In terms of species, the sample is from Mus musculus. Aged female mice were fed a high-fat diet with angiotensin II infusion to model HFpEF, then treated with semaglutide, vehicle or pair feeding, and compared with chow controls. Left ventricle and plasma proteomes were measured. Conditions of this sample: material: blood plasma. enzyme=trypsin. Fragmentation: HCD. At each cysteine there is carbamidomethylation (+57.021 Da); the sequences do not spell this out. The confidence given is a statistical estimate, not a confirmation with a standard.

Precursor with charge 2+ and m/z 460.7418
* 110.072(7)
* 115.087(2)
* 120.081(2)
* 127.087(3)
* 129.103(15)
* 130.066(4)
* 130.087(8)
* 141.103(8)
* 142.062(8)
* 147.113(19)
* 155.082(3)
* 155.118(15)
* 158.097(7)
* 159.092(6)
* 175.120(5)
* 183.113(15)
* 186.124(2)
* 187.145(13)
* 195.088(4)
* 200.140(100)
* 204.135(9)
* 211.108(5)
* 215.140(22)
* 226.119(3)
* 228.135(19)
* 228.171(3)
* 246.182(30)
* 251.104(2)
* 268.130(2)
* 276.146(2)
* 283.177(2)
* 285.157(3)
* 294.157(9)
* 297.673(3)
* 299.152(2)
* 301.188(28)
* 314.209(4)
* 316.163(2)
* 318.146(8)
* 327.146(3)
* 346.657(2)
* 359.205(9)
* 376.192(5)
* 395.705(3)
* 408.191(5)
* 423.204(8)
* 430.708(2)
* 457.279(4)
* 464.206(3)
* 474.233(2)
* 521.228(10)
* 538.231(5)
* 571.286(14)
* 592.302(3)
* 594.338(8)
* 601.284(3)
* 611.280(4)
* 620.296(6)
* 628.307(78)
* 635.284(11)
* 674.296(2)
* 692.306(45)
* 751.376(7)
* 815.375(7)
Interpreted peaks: y1 +K at 147.113 | y2 +G at 204.135 | y3 +P at 301.188 | y5 +GV at 457.279 | y6 +H at 594.338 | y6^2 at 297.673 | b2 +[+26.0157]-NW at 327.146 | b3 +H at 464.206 | b4 +G at 521.228 | b5 +V at 620.296 | y1-H2O at 129.103 | y1-NH3 at 130.087 | y2-H2O at 186.124 | y3-H2O at 283.177 | a2 at 299.152 | a5 at 592.302 | immonium H at 110.072 | immonium W at 159.092
Proposed peptide: [+26.0157]-NWHGVPGK
ID confidence: fairly confident, 85%
Alternatives: another sequence or form, doubtful, 15%
PTMs: an acetaldehyde adduct on the N-terminus; Mass error: +2.8 ppm; Share of listed intensity explained: 21%; Cleavages seen: 6 of 7; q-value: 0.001